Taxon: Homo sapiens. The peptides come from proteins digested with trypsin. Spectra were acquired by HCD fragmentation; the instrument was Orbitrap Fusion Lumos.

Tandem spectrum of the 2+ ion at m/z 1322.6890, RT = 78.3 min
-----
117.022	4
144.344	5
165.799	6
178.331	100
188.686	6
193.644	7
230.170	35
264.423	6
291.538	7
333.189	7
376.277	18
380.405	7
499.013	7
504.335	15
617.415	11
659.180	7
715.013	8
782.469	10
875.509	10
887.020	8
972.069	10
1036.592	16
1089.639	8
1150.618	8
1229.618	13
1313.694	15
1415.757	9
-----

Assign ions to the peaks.
230.170 -> intact tag; 376.277 -> y1; 504.335 -> y2; 617.415 -> y3; 875.509 -> y5; 887.020 -> y10 2+; 972.069 -> y12 2+; 1036.592 -> y13 2+; 1089.639 -> y7; 1229.618 -> b9; 1313.694 -> parent-H2O 2+; 1415.757 -> y9

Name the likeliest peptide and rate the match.
[Acetyl]-AEQSDEAVK[TMT6plex]YYTLEEIQK[TMT6plex] [0.99]

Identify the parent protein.
Cytochrome b5 (CYB5A, P00167), residues 2 to 19.

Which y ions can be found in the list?
y1, y2, y3, y5, y7, y9, y10, y12 and y13.

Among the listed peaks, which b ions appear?
b9.

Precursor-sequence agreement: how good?
The mass error is -1.9 ppm, as the calculated m/z is 1322.6915.